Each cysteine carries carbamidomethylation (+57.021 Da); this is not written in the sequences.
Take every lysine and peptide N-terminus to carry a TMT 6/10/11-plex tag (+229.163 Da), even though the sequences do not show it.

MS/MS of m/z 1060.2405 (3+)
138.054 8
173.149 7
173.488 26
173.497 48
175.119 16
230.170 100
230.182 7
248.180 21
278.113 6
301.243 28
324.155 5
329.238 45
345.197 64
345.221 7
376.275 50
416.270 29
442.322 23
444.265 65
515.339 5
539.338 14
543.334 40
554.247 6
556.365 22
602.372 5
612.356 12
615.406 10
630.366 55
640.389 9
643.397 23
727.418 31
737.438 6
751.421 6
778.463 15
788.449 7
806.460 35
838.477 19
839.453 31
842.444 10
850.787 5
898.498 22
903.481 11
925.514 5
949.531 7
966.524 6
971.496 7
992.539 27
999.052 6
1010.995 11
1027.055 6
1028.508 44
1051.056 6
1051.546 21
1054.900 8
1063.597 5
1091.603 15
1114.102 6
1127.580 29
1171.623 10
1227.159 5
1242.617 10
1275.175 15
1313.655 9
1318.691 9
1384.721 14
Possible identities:
* DVVSPPETEVTPVKDMASPPGIEVAR, high
Theoretical neutral mass: 3177.6997 Da; Precursor mass error: -0.0 ppm; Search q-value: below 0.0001; Measured neutral mass: 3177.700 Da
Fragment assignments: 175.119 = y1 | 345.221 = y3 | 838.477 = y8 | 925.514 = y9 | 1127.580 = y11 | 1242.617 = y12 | 898.498 = y15++ | 1275.175 = y22++ | 1318.691 = y23++ | 345.197 = b1 | 444.265 = b2 | 543.334 = b3 | 630.366 = b4 | 727.418 = b5 | 612.356 = b4-H2O | 806.460 = b6-H2O | 416.270 = a2 | 515.339 = a3 | 602.372 = a4 | 324.155 = int PPE | 554.247 = int PPETE | 230.170 = intact tag
Likely co-fragmented peptide: VLNSYWVGEDSTYK [z=2] - 376.275 = y1 | 442.322 = b2 | 539.338 = y2 | 556.365 = b3 | 640.389 = y3 | 643.397 = b4 | 842.444 = y5 | 992.539 = b6 | 1028.508 = y7 | 1091.603 = b7 | 1313.655 = y9

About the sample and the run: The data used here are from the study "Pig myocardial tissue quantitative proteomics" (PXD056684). The origin of the sample is Sus scrofa domesticus. Conditions of this sample: strain: Large White; material: myocardial tissue. Enzymatic digestion was performed using trypsin. Fragmentation by HCD; spectra measured on Orbitrap Fusion.